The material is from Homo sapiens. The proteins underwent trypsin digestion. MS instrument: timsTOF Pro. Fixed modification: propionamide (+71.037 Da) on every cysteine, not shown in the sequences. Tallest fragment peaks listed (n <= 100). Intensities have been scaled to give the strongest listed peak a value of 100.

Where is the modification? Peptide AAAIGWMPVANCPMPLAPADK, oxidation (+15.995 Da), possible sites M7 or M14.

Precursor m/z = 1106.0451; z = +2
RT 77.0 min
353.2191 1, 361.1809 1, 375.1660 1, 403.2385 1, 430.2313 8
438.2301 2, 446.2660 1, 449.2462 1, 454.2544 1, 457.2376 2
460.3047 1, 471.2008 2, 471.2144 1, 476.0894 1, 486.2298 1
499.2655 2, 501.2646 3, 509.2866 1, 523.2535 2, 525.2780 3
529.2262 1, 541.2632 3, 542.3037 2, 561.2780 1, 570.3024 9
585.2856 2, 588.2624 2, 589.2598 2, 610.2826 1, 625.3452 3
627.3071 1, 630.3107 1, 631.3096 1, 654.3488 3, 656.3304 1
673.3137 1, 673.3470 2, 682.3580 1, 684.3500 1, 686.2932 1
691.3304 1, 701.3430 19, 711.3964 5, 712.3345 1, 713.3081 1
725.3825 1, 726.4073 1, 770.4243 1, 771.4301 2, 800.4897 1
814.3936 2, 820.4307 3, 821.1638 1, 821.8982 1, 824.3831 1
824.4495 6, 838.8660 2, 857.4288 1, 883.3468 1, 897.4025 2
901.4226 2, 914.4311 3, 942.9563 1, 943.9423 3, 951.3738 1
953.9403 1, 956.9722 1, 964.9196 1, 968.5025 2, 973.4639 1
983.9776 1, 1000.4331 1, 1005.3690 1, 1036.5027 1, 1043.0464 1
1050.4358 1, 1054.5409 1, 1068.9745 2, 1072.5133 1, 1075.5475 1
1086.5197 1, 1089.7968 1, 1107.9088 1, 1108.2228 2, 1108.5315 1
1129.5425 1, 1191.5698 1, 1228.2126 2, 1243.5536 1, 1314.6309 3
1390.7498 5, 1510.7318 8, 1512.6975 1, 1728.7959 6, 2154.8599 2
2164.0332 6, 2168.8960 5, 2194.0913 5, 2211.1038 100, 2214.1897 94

There is a fit between b7 at 701.3430, y12 at 1314.6309 and y14 at 1510.7318 and M14, and none between b7 at 701.3430, y12 at 1314.6309 and y14 at 1510.7318 and M7. Modification site M14, peptide AAAIGWMPVANCPM[Oxidation]PLAPADK.

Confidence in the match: 0.99
Fragment matches: 701.3430 = b7, 570.3024 = b6, 430.2313 = y4, 1510.7318 = y14, 711.3964 = y7, 501.2646 = y5, 1314.6309 = y12, 914.4311 = y16++, 673.3470 = a7, 542.3037 = a6, 968.5025 = b10, 942.9563 = y17++, 1129.5425 = y10